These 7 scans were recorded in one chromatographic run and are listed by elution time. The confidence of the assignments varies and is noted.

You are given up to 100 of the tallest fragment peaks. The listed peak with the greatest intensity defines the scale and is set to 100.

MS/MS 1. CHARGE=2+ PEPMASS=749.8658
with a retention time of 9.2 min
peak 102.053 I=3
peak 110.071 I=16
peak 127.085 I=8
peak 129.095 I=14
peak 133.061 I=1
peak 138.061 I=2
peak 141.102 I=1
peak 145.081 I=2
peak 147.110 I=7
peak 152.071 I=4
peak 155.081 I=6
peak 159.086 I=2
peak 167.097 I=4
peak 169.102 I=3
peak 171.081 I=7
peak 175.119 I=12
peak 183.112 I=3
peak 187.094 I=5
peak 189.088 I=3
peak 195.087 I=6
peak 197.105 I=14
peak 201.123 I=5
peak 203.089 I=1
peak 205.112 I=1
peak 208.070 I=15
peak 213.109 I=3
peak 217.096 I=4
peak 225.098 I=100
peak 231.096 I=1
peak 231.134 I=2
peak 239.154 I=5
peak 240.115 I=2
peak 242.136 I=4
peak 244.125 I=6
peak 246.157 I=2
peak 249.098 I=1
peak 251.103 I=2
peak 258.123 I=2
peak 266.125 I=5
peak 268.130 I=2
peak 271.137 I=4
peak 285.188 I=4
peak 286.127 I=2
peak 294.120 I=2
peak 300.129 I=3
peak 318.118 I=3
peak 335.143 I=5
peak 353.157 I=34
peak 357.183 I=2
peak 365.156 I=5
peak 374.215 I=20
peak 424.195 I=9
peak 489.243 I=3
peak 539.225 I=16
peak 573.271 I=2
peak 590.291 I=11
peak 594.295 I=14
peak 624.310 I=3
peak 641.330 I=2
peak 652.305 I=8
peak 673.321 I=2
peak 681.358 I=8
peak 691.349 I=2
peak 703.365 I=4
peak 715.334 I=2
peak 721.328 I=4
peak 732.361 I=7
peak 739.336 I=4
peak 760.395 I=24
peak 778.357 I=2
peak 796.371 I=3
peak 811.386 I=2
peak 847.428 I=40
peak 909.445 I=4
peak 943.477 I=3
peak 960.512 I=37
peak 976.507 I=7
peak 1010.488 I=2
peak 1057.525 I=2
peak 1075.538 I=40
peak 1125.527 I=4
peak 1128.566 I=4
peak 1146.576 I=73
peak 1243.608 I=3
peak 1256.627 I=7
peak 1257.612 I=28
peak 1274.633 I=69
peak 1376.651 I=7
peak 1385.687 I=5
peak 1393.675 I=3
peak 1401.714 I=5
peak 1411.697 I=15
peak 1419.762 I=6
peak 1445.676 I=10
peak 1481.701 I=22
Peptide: SHQADLSGITDQAR, secure
Modifications: none | Cleavages seen: 13 of 13
Fragment matches:
110.071 H immonium
175.119 y1
183.112 internal LS-H2O
197.105 a2
201.123 internal LS
225.098 b2
246.157 y2
266.125 internal HQ
335.143 b3-H2O
353.157 b3
374.215 y3
424.195 b4
489.243 y4
539.225 b5
590.291 y5
624.310 a6
652.305 b6
703.365 y6
721.328 b7-H2O
739.336 b7
760.395 y7
778.357 b8-H2O
847.428 y8
909.445 b9
943.477 y9-NH3
960.512 y9
1010.488 b10
1057.525 y10-H2O
1075.538 y10
1125.527 b11
1128.566 y11-H2O
1146.576 y11
1256.627 y12-H2O
1257.612 y12-NH3
1274.633 y12
1393.675 y13-H2O
1411.697 y13

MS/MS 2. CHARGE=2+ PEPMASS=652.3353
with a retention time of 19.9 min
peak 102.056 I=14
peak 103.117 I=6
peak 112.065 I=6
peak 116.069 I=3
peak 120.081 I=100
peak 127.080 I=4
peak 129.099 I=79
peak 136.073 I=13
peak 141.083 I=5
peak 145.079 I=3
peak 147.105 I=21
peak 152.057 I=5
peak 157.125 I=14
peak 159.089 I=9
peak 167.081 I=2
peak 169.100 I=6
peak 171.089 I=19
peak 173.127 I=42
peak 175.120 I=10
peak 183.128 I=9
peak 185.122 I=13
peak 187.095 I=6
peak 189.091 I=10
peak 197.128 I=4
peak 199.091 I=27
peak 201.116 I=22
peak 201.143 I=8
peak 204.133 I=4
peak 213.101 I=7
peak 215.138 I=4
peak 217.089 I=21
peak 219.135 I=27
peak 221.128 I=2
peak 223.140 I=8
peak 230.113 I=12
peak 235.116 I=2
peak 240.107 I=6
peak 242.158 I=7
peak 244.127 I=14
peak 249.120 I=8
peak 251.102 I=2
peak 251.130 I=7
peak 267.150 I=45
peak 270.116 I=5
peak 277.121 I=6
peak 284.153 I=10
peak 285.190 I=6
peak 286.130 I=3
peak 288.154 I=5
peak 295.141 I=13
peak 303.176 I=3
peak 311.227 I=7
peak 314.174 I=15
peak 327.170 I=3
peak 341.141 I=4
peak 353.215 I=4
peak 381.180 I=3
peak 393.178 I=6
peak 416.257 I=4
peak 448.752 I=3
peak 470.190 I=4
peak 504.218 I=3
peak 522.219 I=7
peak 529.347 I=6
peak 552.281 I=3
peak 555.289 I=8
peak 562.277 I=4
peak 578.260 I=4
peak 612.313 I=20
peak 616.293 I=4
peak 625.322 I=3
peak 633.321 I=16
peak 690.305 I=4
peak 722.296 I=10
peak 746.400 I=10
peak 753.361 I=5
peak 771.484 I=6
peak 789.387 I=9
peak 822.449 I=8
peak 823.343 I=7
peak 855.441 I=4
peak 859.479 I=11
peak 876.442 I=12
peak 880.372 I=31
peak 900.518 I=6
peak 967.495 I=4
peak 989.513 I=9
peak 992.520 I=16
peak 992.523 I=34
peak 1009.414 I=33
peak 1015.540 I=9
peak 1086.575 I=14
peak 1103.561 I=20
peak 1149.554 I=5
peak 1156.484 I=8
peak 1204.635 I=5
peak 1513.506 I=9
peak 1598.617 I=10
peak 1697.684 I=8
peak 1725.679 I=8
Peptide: SEADEEIIIQR via the M+1 peak, probable
Modifications: none | Cleavages seen: 8 of 10
Fragment matches:
102.056 E immonium
175.120 y1
303.176 y2
416.257 y3
529.347 y4
771.484 y6
900.518 y7
1015.540 y8
1086.575 y9

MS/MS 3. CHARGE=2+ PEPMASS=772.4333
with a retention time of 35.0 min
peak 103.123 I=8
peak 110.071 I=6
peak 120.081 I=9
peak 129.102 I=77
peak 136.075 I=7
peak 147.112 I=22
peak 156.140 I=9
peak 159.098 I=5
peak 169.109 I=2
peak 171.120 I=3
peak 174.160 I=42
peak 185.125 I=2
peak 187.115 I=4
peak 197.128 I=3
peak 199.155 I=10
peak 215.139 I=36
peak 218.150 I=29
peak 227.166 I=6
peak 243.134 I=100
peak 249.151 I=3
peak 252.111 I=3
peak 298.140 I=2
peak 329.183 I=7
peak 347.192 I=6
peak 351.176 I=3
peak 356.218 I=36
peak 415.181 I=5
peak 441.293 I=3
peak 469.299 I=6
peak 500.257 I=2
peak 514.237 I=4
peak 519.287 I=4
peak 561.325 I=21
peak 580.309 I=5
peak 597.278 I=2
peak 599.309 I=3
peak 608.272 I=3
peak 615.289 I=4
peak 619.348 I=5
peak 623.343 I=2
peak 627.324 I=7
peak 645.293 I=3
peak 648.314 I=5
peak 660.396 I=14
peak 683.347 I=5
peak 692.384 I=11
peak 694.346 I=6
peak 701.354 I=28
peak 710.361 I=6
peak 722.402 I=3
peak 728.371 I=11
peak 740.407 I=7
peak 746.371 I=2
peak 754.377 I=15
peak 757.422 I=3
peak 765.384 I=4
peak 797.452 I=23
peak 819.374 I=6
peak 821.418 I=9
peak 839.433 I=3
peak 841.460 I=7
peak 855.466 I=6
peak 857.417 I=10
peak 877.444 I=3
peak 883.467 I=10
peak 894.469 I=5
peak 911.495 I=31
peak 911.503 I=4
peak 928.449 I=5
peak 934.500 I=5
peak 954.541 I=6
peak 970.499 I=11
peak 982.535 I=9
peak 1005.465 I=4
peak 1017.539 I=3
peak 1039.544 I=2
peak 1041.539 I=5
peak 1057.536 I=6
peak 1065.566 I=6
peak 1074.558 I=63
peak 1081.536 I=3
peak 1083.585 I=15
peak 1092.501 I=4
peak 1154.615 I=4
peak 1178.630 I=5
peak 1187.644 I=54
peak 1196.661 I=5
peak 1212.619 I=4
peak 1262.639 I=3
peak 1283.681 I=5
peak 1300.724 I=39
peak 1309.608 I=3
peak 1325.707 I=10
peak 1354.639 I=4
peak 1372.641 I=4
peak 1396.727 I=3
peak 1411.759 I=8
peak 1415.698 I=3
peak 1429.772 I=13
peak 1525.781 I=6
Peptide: IEILYNHVTLEAK via the M+1 peak, secure
Modifications: none | Cleavages seen: 12 of 12
Fragment matches:
110.071 H immonium
129.102 y1-H2O
136.075 Y immonium
147.112 y1
215.139 a2
218.150 y2
243.134 b2
252.111 internal NH
329.183 y3-H2O
347.192 y3
351.176 internal NHV
356.218 b3
469.299 b4
514.237 internal YNHV
561.325 y5
660.396 y6
797.452 y7
883.467 b7
894.469 y8-NH3
911.495 y8
954.541 a8
982.535 b8
1057.536 y9-NH3
1065.566 b9-H2O
1074.558 y9
1083.585 b9
1187.644 y10
1196.661 b10
1300.724 y11
1325.707 b11
1411.759 y12-H2O
1429.772 y12

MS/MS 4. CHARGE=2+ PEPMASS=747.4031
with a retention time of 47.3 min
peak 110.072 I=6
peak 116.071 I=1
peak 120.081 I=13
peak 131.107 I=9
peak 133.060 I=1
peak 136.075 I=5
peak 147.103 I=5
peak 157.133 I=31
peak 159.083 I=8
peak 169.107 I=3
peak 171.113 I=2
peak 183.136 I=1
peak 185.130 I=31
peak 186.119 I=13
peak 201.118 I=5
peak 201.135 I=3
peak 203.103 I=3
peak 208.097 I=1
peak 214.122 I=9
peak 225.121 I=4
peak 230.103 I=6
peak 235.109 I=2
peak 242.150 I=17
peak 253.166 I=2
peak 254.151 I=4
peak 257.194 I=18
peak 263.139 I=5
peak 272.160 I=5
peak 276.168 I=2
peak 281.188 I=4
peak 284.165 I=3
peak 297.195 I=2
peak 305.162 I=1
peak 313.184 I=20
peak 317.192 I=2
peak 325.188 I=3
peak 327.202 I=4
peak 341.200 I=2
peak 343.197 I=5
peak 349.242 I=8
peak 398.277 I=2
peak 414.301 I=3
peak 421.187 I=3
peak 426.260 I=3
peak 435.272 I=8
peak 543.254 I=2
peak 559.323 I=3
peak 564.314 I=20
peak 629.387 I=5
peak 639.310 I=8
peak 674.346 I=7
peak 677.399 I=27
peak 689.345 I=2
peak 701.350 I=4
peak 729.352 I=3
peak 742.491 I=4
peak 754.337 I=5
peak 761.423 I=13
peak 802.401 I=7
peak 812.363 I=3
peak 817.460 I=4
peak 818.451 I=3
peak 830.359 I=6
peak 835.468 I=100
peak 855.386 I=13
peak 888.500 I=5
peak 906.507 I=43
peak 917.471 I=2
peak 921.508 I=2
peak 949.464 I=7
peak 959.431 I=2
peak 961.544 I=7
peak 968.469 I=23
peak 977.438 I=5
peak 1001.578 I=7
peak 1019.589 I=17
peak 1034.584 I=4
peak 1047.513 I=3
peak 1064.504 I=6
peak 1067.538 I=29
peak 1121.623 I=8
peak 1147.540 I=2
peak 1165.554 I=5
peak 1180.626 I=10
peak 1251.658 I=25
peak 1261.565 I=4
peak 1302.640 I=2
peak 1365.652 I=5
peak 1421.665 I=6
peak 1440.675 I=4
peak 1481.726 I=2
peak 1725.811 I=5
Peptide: LQAIVLTDSFETR via the M+1 peak, secure
Modifications: none | Cleavages seen: 8 of 12
Fragment matches:
120.081 F immonium
225.121 b2-NH3
242.150 b2
276.168 y2
313.184 b3
639.310 y5
754.337 y6
855.386 y7
968.469 y8
1067.538 y9
1180.626 y10
1251.658 y11

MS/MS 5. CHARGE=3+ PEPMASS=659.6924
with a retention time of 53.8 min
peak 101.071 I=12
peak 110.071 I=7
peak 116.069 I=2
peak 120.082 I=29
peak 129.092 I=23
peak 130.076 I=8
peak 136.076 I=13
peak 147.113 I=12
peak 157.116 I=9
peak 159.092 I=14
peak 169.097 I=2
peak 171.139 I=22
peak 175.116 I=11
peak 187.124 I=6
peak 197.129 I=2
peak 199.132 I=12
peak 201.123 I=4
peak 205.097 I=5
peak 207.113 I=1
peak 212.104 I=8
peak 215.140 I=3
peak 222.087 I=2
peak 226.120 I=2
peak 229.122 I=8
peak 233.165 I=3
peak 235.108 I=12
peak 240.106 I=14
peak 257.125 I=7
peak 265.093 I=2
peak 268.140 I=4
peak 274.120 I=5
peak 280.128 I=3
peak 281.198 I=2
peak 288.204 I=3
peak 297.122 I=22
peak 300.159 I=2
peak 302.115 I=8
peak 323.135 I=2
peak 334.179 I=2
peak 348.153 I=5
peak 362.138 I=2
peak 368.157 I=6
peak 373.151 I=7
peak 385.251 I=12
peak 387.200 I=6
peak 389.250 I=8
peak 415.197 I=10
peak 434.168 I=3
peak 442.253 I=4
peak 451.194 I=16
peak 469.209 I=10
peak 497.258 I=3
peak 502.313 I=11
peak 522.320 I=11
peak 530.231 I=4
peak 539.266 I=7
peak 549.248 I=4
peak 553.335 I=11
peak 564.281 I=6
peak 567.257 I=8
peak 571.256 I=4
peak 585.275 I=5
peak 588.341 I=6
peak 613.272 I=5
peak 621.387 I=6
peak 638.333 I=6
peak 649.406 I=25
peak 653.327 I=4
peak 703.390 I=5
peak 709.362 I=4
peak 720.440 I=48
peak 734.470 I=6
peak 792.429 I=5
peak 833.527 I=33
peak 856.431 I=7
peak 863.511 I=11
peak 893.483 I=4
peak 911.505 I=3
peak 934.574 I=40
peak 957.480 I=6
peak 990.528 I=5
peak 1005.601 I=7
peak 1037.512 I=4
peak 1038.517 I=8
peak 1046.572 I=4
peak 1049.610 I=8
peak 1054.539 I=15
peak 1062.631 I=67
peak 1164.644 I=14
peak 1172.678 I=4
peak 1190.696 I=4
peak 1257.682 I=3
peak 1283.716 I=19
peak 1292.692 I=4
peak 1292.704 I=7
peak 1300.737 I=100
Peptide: VVDWALQDSVELVHPIR via the M+1 peak, probable
Modifications: none | Cleavages seen: 11 of 16
Fragment matches:
101.071 Q immonium
110.071 H immonium
159.092 W immonium
175.116 y1
288.204 y2
385.251 y3
522.320 y4
621.387 y5
638.333 y11-NH3^2
703.390 y12^2
734.470 y6
863.511 y7
1049.610 y9
1164.644 y10
1292.692 y11

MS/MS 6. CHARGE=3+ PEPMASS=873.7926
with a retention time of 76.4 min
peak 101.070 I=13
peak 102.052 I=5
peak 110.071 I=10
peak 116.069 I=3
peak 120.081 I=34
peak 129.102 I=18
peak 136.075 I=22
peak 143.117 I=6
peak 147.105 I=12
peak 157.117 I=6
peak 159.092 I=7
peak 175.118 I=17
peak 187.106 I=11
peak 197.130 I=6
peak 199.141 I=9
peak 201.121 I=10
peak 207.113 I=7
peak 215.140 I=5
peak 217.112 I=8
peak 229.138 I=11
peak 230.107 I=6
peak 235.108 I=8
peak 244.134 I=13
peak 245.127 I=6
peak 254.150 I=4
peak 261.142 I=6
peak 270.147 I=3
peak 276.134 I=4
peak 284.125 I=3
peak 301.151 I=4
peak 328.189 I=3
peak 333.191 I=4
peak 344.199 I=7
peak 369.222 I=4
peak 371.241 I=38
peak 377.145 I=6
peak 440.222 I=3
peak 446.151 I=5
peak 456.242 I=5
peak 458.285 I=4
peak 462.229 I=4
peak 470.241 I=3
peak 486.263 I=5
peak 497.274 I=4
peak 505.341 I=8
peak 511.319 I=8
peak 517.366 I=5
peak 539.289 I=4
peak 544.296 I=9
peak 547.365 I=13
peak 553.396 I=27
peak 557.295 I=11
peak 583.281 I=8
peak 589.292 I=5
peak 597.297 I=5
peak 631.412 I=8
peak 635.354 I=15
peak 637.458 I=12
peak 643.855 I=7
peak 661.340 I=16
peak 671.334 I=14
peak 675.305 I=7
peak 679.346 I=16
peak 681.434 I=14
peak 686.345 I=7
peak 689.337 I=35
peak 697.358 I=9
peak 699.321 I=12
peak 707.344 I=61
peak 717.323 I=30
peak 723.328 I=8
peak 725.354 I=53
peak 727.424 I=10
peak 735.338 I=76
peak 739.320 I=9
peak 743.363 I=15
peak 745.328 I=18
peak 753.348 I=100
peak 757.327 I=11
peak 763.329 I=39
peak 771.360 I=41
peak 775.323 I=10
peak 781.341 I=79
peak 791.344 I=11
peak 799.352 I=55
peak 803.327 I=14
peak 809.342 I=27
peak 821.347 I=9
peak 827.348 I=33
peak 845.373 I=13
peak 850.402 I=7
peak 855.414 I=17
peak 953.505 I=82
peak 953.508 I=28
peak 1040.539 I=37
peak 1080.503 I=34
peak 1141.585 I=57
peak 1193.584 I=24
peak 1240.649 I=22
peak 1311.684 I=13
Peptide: LVQFFSEGGDILAVTSPEGLADPVR via the M+2 peak, secure
Modifications: none | Cleavages seen: 12 of 24
Fragment matches:
101.070 Q immonium
120.081 F immonium
175.118 y1
270.147 y5-H2O^2
284.125 internal PEG
371.241 y3
486.263 y4
539.289 y5-H2O
557.295 y5
635.354 b5
953.505 y9
1040.539 y10
1080.503 b10
1141.585 y11
1193.584 b11
1240.649 y12
1311.684 y13

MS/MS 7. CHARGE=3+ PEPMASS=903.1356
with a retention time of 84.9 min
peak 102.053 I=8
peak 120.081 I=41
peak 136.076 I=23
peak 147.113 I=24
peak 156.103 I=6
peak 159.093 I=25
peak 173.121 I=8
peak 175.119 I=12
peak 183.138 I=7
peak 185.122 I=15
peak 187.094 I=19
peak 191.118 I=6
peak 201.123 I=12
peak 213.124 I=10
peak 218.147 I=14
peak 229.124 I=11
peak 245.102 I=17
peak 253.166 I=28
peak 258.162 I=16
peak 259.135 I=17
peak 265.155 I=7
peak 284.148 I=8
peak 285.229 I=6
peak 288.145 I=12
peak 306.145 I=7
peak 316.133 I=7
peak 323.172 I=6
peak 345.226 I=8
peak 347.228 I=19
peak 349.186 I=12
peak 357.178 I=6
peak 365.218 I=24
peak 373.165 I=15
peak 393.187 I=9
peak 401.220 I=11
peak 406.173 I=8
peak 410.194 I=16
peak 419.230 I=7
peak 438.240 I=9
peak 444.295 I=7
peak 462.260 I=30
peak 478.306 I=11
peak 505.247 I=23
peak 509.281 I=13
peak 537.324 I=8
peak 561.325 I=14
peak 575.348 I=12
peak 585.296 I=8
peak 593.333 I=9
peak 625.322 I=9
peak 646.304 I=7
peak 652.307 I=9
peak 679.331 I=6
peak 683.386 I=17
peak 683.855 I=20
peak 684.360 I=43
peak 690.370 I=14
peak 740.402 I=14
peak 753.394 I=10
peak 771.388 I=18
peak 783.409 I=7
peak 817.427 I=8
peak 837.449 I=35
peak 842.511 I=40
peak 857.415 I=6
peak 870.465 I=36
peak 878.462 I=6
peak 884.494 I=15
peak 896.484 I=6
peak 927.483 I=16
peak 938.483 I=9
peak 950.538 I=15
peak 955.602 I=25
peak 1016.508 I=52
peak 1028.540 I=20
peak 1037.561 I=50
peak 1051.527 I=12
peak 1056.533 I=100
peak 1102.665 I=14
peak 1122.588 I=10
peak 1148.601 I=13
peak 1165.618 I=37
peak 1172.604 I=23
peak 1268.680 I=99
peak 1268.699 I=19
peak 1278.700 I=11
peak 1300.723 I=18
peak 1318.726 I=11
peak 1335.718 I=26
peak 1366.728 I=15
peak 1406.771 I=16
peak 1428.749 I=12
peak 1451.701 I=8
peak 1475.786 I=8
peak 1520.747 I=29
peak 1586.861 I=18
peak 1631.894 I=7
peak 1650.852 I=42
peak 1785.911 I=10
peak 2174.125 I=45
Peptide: RADELVSVGEPM(+15.99)AGLQSLFDLLSSR via the M+1 peak, favoured / RADELVSVGEP(+15.99)MAGLQSLFDLLSSR via the M+1 peak, outside chance
Same sequence; the site is what is uncertain.
Fragment matches for the first candidate:
102.053 E immonium
120.081 F immonium
175.119 y1
284.148 b5-H2O^2
316.133 internal PM(+15.99)A
349.186 y3
419.230 y7^2
462.260 y4
575.348 y5
585.296 b5
684.360 b6
690.370 y6
753.394 b7-H2O
771.388 b7
817.427 y15-NH3^2
837.449 y7
870.465 b8
927.483 b9
950.538 y8
1028.540 a10
1037.561 y9
1056.533 b10
1148.601 y10-NH3
1165.618 y10
1278.700 y11
1318.726 y12-NH3
1335.718 y12
1406.771 y13
1650.852 y15

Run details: Cleaved with trypsin.